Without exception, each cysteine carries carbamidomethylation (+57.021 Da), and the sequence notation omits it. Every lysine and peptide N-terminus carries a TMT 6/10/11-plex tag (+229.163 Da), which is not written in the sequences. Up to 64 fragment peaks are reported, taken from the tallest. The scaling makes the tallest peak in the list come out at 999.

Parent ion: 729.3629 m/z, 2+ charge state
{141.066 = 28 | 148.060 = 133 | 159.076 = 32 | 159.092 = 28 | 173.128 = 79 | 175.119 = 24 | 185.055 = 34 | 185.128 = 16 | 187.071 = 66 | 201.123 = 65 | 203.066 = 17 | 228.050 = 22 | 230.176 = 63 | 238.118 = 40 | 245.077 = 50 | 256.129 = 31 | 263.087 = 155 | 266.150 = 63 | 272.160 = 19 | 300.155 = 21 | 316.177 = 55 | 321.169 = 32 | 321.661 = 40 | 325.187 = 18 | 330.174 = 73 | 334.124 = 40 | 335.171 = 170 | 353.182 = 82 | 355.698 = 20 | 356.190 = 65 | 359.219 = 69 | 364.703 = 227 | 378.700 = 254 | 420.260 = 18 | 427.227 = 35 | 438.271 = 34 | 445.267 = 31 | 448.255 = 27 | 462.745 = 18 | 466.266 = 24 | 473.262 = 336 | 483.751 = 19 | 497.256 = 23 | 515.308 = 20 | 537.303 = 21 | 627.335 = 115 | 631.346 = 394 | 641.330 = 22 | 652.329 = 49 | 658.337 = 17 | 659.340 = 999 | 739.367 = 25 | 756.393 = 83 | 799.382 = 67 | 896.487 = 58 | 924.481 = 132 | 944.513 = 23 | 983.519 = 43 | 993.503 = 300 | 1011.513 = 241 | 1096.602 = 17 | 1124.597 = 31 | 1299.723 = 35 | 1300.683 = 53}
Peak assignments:
* 148.060 = y1
* 263.087 = y2
* 334.124 = y3
* 799.382 = y8
* 359.219 = b1
* 473.262 = b2
* 659.340 = b3
* 756.393 = b4
* 924.481 = b6
* 1011.513 = b7
* 1124.597 = b8
* 245.077 = y2-18
* 641.330 = b3-18
* 739.367 = b4-17
* 993.503 = b7-18
* 445.267 = a2
* 631.346 = a3
* 896.487 = a6
* 983.519 = a7
* 1096.602 = a8
* 141.066 = internal AS-18
* 159.076 = internal AS
* 173.128 = internal SI-28
* 185.128 = internal IA
* 187.071 = internal AD
* 201.123 = internal SI
* 238.118 = internal PAS-18
* 256.129 = internal PAS
* 266.150 = internal PPA
* 272.160 = internal ASI
* 300.155 = internal IAD
* 353.182 = internal PPAS
* 466.266 = internal PPASI
* 537.303 = internal PPASIA
* 159.092 = W immonium
Peptide matches:
1. ENWPPASIADE (0.99)
Modified residues: only the fixed ones | Theoretical neutral mass: 1456.7037 Da | Share of listed intensity explained: 71% | Cleavages seen: 9 of 10 | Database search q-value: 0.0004 | Source protein: DNA-directed RNA polymerase subunit alpha (rpoA, P0A7Z6) | Location: 319-329 | Observed mass: 1456.711 Da | Order taken from the database: P5-A6

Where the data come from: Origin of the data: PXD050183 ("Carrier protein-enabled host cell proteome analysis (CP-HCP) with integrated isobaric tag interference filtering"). The sample comes from Escherichia coli. Conditions of this sample: strain: DH5-alpha; material: cell lysate digest; medium: LB broth. Protease used: trypsin. MS instrument: Orbitrap Fusion | fragmentation: HCD.